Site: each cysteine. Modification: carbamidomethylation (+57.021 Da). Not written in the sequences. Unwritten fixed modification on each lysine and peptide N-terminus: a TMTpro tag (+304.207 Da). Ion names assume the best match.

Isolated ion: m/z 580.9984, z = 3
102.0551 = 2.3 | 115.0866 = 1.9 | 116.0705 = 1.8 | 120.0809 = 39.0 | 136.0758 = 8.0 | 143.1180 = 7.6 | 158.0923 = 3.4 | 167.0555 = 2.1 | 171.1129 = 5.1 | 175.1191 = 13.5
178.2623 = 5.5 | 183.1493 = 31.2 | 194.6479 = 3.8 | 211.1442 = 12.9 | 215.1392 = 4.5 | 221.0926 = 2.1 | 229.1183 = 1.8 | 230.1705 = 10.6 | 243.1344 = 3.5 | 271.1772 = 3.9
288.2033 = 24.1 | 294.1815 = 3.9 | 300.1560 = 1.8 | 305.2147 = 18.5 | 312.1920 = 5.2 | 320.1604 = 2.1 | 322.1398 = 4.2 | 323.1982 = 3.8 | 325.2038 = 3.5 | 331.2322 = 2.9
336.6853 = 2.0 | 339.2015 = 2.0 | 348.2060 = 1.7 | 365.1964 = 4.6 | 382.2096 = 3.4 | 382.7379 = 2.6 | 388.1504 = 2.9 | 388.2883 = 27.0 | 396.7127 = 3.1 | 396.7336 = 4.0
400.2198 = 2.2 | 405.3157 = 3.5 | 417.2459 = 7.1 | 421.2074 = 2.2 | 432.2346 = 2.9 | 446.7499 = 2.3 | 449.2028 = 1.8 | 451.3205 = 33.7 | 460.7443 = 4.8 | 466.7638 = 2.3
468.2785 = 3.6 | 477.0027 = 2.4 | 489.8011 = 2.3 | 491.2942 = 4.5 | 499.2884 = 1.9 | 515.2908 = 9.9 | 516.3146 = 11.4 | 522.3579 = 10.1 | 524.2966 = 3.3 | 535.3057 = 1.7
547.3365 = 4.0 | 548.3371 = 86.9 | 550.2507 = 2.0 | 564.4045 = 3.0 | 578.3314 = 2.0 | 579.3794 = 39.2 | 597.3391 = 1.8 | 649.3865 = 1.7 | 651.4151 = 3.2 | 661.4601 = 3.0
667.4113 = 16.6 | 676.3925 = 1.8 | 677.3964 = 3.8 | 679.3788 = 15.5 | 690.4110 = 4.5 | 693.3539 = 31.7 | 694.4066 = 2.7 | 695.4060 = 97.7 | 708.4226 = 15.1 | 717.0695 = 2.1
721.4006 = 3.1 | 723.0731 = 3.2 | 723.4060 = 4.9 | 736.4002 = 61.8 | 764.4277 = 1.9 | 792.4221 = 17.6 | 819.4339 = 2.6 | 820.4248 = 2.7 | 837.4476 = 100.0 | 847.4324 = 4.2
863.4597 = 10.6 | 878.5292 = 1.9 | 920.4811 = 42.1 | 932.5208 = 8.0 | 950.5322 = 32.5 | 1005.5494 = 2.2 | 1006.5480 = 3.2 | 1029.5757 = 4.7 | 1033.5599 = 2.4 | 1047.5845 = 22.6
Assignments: y1 +K (451.3205); y2 +A (522.3579); y3 +G (579.3794); y4 +E (708.4226); y6 +GL (878.5292); b1 +W (491.2942); b2 +S (578.3314); b3 +D (693.3539); b4 +V (792.4221); b5 +A (863.4597); b6 +G (920.4811); b7 +L (1033.5599); y4-H2O (690.4110); a4 (764.4277); internal GLE (300.1560); imm E (102.0551); cleaved tag (305.2147)
Sequence: WSDVAGLEGAK, probability 0.99
Modified residues: only the fixed ones
Monoisotopic mass: 1739.9703 Da
Precursor mass error: +1.7 ppm
Protein match: Vacuolar protein sorting-associated protein 4B (Vps4b, P46467)
Residues: 133-143
Residues whose order the peaks leave open: none

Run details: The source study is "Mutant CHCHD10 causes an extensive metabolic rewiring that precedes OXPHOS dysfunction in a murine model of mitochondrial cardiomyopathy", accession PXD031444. This one is from Mus musculus. Experimental condition: material: heart. Enzyme used for proteolysis: trypsin. Instrument used: Orbitrap Fusion Lumos. Fragmentation used: HCD.